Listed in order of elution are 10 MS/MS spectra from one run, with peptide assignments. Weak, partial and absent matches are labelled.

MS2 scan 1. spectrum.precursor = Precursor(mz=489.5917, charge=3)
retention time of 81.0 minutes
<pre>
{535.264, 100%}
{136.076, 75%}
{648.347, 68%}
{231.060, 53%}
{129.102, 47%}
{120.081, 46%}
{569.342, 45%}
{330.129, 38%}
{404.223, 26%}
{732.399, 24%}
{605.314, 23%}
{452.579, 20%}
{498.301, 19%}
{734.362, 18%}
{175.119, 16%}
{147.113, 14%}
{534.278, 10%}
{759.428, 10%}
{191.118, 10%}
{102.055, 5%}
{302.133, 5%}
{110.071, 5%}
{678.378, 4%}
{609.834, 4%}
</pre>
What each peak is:
y1+ +K	147.113
y4+ +AC[Carbamidomethyl]R	534.278
y5+ +A	605.314
y6+ +E	734.362
b4+	498.301
b5+ +A	569.342
b6+ +Y	732.399
y1-H2O+	129.102
immonium E	102.055
immonium Y	136.076
Candidate sequences: {"RLLDAYEAAC[Carbamidomethyl]RK at M+1": "99%"}
Calculated mass: 1464.7507 Da | Species: Pseudomonas putida

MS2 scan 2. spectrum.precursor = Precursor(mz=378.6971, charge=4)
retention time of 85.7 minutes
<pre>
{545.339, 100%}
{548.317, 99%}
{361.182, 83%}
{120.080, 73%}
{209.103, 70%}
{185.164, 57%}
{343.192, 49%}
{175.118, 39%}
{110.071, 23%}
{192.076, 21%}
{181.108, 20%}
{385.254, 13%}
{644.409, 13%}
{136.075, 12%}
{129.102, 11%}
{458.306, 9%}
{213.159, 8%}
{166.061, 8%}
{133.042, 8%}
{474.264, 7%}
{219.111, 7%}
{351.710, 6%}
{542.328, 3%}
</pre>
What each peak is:
y1+ +R	175.118
y3+ +GE	361.182
y4+ +I	474.264
b2++ +KK	129.102
immonium F	120.080
immonium C(cam)	133.042
Candidate sequences: {"KKDSTGIC[Carbamidomethyl]FIGER at M+1": "80%", "something else": "20%"}

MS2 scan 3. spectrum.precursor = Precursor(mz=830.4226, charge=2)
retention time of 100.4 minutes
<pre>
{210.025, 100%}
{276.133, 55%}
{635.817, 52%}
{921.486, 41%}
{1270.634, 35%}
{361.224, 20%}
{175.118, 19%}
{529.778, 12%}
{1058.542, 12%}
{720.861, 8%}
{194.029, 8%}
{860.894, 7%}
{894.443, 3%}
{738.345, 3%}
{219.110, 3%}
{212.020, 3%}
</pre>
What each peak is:
y1+ +R	175.118
y8+	921.486
y9+ +H	1058.542
y9++	529.778
y11+ +PD	1270.634
y11++	635.817
y13++ +GL	720.861
b2+ +FA	219.110
b3+ +G	276.133
b7+	738.345
Candidate sequences: {"FAGLPDHPEHALAQR at M+1": "90%"}
Calculated mass: 1657.8325 Da | Species: Pseudomonas putida

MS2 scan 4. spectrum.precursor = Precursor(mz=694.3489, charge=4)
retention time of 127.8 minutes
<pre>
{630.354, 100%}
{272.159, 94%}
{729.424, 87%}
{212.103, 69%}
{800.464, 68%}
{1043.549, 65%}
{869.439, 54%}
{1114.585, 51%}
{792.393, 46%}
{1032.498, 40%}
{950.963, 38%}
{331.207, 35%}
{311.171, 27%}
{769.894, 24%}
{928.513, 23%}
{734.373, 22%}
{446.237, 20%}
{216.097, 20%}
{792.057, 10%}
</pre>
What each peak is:
y14++	734.373
y15++ +A	769.894
y17++ +AQ	869.439
y18++ +Y	950.963
y19++ +Y	1032.498
y22+++ +PNV	792.057
b3+ +LAS	272.159
PNV internal	311.171
y22+++ isotope	792.393
Candidate sequences: {"LASQPNVYYAQAYSGHGLNATHLAAR at M+1": "75%", "LASQPN[Deamidated]VYYAQAYSGHGLNATHLAAR": "10%", "something else": "15%"}
The extra dalton could be deamidation or an isotope peak.
Species: Pseudomonas putida

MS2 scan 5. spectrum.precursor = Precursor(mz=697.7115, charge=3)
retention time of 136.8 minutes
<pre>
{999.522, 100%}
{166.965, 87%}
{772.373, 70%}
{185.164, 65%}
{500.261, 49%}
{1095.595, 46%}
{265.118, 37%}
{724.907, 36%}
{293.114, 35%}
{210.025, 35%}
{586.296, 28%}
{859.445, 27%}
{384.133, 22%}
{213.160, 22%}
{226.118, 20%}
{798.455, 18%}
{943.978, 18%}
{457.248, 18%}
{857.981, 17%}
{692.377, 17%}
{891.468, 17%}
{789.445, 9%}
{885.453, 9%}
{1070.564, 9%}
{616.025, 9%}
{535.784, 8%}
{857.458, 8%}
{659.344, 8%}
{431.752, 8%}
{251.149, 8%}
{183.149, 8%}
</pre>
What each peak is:
y4+	457.248
y5+ +E	586.296
y6+ +W	772.373
y7+ +L	885.453
y9+ +PL	1095.595
y12++ +PQK	724.907
b2+ +EY	293.114
a2+	265.118
Candidate sequences: {"EYVLHPQKPLLWEARPN at M+1": "90%"}
Calculated mass: 2089.1109 Da | Species: Pseudomonas putida

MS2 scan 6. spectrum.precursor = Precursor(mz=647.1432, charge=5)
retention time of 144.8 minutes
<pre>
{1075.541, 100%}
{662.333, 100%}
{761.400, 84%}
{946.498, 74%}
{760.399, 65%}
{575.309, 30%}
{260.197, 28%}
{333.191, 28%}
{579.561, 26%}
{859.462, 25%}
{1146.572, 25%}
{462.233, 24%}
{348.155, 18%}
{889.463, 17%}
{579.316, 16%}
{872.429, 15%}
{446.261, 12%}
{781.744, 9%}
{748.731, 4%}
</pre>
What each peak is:
y2+ +LK	260.197
y4+ +AD	446.261
y5+ +E	575.309
y6+ +S	662.333
y7+ +V	761.400
y8+ +Q	889.463
y8-NH3+	872.429
b17-H2O++	946.498
KGEF internal	462.233
Candidate sequences: {"PIINSQVKPFNATAYHKGEFVQVSEADLK at M+1": "55%", "something else": "45%"}

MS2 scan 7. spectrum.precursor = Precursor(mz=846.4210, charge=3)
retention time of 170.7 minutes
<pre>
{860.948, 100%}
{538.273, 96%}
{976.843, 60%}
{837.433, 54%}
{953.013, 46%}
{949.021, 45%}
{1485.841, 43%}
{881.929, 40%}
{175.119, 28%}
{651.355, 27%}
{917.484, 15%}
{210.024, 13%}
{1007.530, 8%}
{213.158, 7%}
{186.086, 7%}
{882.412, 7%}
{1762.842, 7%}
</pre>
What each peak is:
y1+ +R	175.119
y4+ +PHE	538.273
y5+ +L	651.355
y6+ +W	837.433
y8+ +GL	1007.530
y15+	1762.842
y15++	881.929
b2+ +GQ	186.086
Candidate sequences: {"GQSLMQKPPVESMDGLWLPHER at M+2": "90%"}
Calculated mass: 2534.2410 Da | Species: Pseudomonas putida

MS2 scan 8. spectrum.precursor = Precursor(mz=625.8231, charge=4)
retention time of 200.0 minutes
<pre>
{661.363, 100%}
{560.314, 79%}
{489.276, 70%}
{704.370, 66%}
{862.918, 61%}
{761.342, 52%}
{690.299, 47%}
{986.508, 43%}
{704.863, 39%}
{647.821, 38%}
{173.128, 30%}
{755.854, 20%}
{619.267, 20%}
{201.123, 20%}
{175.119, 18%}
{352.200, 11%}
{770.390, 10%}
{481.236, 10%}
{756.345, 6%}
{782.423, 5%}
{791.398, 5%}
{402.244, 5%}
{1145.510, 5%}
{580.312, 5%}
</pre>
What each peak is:
y1+ +R	175.119
y3+ +LN	402.244
y4+ +S	489.276
y5+ +A	560.314
y6+ +T	661.363
b3+ +TLH	352.200
b4+ +E	481.236
b5+ +V	580.312
b12++	647.821
b13++ +L	704.370
b16++ +MAD	862.918
SL-CO internal	173.128
SL internal	201.123
Candidate sequences: {"TLHEVVSGERDALMADITASLNR at M+2": "99%"}
Calculated mass: 2497.2595 Da | Species: Pseudomonas putida

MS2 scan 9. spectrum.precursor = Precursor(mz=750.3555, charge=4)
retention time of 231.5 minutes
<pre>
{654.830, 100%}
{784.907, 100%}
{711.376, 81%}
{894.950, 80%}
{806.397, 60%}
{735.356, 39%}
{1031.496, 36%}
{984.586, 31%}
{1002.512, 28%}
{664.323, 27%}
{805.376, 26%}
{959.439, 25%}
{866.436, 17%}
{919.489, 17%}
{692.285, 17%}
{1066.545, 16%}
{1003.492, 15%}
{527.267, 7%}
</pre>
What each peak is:
y4+	527.267
y5+ +H	664.323
y6+ +A	735.356
y7+ +A	806.397
y8+ +L	919.489
y9+ +F	1066.545
y11++ +NQ	654.830
y12++ +I	711.376
y13++ +F	784.907
y14++ +Y	866.436
y15++ +G	894.950
y18++ +GSE	1031.496
b7+	692.285
b8+ +I	805.376
Candidate sequences: {"AGYDGVEIMGSEGYFINQFLAAHTNHR at M+1": "99%"}
Calculated mass: 2996.3875 Da | Species: Pseudomonas putida

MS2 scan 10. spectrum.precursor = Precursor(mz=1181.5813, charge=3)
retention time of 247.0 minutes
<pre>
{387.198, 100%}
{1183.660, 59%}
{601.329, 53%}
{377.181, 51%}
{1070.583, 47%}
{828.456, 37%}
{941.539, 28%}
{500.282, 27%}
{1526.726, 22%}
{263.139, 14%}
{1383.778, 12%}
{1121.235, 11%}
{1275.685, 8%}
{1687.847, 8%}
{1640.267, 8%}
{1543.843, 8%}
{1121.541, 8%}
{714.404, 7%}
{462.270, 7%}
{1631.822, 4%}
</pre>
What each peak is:
y3+ +PDR	387.198
y4+ +L	500.282
y5+ +T	601.329
y7+ +NI	828.456
y8+ +L	941.539
y9+ +E	1070.583
y10+ +L	1183.660
y12+ +SI	1383.778
b2+ +YV	263.139
b3+ +N	377.181
y8-H2O++	462.270
Candidate sequences: {"YVNIGNDDVHIELENQGSC[Carbamidomethyl]SILELNITLPDR at M+2": "30%", "YVNIGN[Deamidated]DDVHIELENQGSC[Carbamidomethyl]SILELNITLPDR at M+1": "25%", "YVNIGNDDVHIELEN[Deamidated]QGSC[Carbamidomethyl]SILELNITLPDR at M+1": "25%", "YVNIGNDDVHIELENQ[Deamidated]GSC[Carbamidomethyl]SILELNITLPDR at M+1": "5%"}
The extra dalton could be deamidation or an isotope peak.
Species: Pseudomonas putida

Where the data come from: Source species: Pseudomonas putida KT2440. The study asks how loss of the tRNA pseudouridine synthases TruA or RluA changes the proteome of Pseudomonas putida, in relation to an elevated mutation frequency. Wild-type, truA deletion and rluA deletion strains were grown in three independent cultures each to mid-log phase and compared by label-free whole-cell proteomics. Sample details: strain: PaW85 (KT2440 isogenic); material: whole cells; genotype: wild type; medium: M9 glucose + casamino acids; time: mid-log phase. The peptides result from digestion with trypsin. Instrument = LTQ Orbitrap XL.